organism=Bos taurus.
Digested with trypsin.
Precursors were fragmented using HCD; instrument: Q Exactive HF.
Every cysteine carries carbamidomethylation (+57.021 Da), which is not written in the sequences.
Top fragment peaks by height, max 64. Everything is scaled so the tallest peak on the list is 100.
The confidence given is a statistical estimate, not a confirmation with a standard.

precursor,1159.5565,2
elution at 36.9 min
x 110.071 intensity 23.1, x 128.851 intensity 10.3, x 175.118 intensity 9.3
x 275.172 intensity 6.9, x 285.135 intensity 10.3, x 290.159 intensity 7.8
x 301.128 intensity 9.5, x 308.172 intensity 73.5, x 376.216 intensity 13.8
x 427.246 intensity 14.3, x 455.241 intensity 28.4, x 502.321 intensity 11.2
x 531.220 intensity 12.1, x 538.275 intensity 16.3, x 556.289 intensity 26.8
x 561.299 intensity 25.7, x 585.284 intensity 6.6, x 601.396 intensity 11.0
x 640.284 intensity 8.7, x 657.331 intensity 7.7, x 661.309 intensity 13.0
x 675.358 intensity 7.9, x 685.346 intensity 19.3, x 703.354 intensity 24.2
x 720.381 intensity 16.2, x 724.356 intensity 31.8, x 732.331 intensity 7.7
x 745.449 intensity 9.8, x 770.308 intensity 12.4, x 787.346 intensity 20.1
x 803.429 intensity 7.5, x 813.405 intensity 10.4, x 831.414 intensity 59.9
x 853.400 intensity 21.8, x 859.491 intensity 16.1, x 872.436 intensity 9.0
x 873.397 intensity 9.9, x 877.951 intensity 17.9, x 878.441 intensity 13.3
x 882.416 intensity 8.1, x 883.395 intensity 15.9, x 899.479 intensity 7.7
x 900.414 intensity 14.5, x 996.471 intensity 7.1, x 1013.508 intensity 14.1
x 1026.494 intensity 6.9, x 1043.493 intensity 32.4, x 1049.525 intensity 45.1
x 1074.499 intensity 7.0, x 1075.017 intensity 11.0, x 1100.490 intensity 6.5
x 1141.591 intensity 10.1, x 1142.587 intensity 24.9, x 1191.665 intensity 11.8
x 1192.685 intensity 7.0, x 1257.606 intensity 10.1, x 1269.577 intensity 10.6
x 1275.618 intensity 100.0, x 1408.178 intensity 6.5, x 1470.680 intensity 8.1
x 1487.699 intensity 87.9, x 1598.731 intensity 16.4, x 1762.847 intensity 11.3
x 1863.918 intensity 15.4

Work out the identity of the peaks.
imm(H) 110.071
y2 275.172
HF internal 285.135
b3-H2O 290.159
b3 308.172
y3 376.216
a4 427.246
b4 455.241
b5-H2O 538.275
b5 556.289
y5 561.299
a6 675.358
b6-H2O 685.346
b6 703.354
y6 724.356
b7-H2O 813.405
b7 831.414
y7 853.400
y15-NH3++ 873.397
b9 1043.493
y9 1049.525
y18++ 1074.499
y11-H2O 1257.606
b11 1269.577
y11 1275.618
y13-NH3 1470.680
y13 1487.699
y14-NH3 1598.731
y15 1762.847

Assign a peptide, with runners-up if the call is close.
VAHFTFQPDPEPVEYGQTQK
Estimated confidence: very high, 99%
Competing matches: none in contention

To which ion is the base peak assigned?
m/z 1275.618 corresponds to y11, i.e. the last 11 residues (PEPVEYGQTQK), charge 1+.

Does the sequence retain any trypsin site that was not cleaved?
None.

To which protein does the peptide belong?
2-oxoisovalerate dehydrogenase subunit beta, mitochondrial (BCKDHB, P21839), residues 51 to 70.